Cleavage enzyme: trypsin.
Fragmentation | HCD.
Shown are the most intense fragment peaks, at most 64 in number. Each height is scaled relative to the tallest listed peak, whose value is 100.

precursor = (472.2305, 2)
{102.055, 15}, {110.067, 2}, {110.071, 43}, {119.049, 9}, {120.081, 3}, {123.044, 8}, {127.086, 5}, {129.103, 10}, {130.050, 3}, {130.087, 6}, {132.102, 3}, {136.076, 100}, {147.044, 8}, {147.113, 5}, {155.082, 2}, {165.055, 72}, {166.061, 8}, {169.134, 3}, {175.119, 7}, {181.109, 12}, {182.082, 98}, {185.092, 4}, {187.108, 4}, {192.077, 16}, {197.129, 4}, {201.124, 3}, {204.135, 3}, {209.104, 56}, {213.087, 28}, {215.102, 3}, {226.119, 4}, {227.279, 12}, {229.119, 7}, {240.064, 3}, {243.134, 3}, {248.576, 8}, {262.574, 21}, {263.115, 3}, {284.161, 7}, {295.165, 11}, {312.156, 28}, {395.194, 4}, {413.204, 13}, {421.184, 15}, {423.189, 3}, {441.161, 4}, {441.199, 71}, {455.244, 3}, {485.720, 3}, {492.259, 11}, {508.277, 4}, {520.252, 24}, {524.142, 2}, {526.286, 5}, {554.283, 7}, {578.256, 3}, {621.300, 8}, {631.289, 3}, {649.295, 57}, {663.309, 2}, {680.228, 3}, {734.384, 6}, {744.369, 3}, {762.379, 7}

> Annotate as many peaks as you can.
102.055: imm. E
110.071: imm. H
136.076: imm. Y
181.109: a(2)
182.082: y(1)
185.092: int PD-CO
187.108: int DV-CO
201.124: int VE-CO
209.104: b(2)
213.087: int PD
215.102: int DV
229.119: int VE
243.134: int EL
295.165: y(2)
312.156: int PDV
421.184: b(4)
441.199: int PDVE
492.259: a(5)
520.252: b(5)
554.283: int PDVEL
621.300: a(6)
631.289: b(6)-H2O
649.295: b(6)
734.384: a(7)
744.369: b(7)-H2O
762.379: b(7)

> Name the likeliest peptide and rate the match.
AHPDVELY
Estimated confidence: 98%

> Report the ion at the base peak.
m/z 136.076: imm. Y, the immonium ion of tyrosine.

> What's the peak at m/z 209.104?
The signal at m/z 209.104 corresponds to b(2), namely the first 2 residues (AH), charge 1+.

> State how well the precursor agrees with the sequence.
Calculated m/z: 472.2296; error: +1.9 ppm.